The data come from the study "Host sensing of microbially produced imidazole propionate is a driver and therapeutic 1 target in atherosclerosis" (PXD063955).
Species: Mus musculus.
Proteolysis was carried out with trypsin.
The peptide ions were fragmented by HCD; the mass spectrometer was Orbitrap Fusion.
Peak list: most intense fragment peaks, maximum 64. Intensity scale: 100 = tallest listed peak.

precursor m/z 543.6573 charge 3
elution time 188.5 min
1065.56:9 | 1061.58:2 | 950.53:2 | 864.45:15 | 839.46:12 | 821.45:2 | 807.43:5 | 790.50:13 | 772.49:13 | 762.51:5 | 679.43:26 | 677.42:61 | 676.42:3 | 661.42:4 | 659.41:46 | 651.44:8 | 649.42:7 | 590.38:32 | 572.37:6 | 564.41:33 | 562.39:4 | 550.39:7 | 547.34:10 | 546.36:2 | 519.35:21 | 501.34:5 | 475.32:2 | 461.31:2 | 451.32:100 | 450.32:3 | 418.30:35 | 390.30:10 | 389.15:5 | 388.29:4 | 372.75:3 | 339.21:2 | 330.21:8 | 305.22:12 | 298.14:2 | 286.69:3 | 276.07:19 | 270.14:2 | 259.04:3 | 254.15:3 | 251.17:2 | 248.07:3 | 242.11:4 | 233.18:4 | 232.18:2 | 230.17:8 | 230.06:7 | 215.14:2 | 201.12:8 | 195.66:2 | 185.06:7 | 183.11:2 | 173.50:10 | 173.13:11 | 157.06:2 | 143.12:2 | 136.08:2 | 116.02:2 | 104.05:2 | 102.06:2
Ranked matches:
- (+304.21)-ITASLC(+57.02)DLK(+304.21) (0.99)
Elemental formula: C59[13C]14H127N13[15N]4O21S
Theoretical neutral mass: 1627.9464 Da
Precursor mass error: +2.2 ppm
Matched intensity: 78%
Cleavages seen: 8 of 8
Protein match: Hydroxymethylglutaryl-CoA synthase, cytoplasmic (Hmgcs1, Q8JZK9)
Organism: Mus musculus
Observed mass: 1627.950 Da
Peak identities:
1065.56:9 = b7+ | 1061.58:2 = n/a | 950.53:2 = b6+ | 864.45:15 = n/a | 839.46:12 = y4+ | 821.45:2 = y4-H2O+ | 807.43:5 = n/a | 790.50:13 = b5+ | 772.49:13 = b5-H2O+ | 762.51:5 = a5+ | 679.43:26 = y3+ | 677.42:61 = b4+ | 676.42:3 = n/a | 661.42:4 = y3-H2O+ | 659.41:46 = b4-H2O+ | 651.44:8 = n/a | 649.42:7 = a4+ | 590.38:32 = b3+ | 572.37:6 = b3-H2O+ | 564.41:33 = y2+ | 562.39:4 = a3+ | 550.39:7 = n/a | 547.34:10 = n/a | 546.36:2 = n/a | 519.35:21 = b2+ | 501.34:5 = b2-H2O+ | 475.32:2 = n/a | 461.31:2 = n/a | 451.32:100 = y1+ | 450.32:3 = n/a | 418.30:35 = b1+ | 390.30:10 = a1+ | 389.15:5 = int. LC(+57.02)D | 388.29:4 = n/a | 372.75:3 = n/a | 339.21:2 = n/a | 330.21:8 = n/a | 305.22:12 = cleaved tag | 298.14:2 = n/a | 286.69:3 = n/a | 276.07:19 = int. C(+57.02)D | 270.14:2 = n/a | 259.04:3 = n/a | 254.15:3 = n/a | 251.17:2 = n/a | 248.07:3 = int. C(+57.02)D-CO | 242.11:4 = n/a | 233.18:4 = n/a | 232.18:2 = n/a | 230.17:8 = n/a | 230.06:7 = n/a | 215.14:2 = n/a | 201.12:8 = int. SL | 195.66:2 = n/a | 185.06:7 = n/a | 183.11:2 = int. SL-H2O | 173.50:10 = n/a | 173.13:11 = int. SL-CO | 157.06:2 = n/a | 143.12:2 = n/a | 136.08:2 = n/a | 116.02:2 = n/a | 104.05:2 = n/a | 102.06:2 = n/a